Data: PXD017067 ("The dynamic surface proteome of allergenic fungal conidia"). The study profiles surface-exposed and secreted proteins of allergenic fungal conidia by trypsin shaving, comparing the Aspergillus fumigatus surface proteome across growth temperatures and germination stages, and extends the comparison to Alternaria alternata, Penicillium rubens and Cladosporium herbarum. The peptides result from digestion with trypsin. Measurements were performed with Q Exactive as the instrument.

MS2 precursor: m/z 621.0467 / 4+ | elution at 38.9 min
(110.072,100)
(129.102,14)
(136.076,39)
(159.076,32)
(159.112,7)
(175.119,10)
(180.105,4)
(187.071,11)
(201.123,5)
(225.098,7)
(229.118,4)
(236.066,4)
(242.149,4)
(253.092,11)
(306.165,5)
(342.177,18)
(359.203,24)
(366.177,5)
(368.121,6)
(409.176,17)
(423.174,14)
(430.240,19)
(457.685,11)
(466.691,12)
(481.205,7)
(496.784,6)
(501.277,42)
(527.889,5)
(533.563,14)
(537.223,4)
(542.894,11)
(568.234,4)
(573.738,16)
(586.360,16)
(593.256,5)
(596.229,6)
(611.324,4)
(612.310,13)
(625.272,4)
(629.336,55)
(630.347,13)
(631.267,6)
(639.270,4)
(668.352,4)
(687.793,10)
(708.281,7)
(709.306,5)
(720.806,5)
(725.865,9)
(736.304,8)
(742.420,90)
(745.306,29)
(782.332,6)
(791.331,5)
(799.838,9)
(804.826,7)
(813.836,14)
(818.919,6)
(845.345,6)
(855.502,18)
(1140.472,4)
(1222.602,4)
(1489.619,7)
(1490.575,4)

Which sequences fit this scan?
{"DAYKDDHSVDIDDHILQAAPSR": "very high"}

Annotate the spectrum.
175.12  y1
359.20  y3
180.11  y3^2+
430.24  y4
501.28  y5
629.34  y6
742.42  y7
855.50  y8
496.78  y9^2+
668.35  y12^2+
725.87  y13^2+
818.92  y15^2+
187.07  b2
593.26  b5
708.28  b6
845.35  b7
423.17  b7^2+
466.69  b8^2+
573.74  b10^2+
687.79  b12^2+
1489.62  b13
745.31  b13^2+
813.84  b14^2+
542.89  b14^3+
342.18  y3-17
611.32  y6-18
612.31  y6-17
306.17  y6-18^2+
457.69  b8-18^2+
736.30  b13-18^2+
804.83  b14-18^2+
159.08  a2
201.12  internal DI-28
225.10  internal HS
229.12  internal DI
242.15  internal LQ
253.09  internal DH
366.18  internal DHI
368.12  internal DDH
481.21  internal IDDH
110.07  imm(H)
136.08  imm(Y)

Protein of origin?
GPI anchored protein, putative (AFUB_066710, B0Y6F1, Aspergillus fumigatus), residues 243 to 264.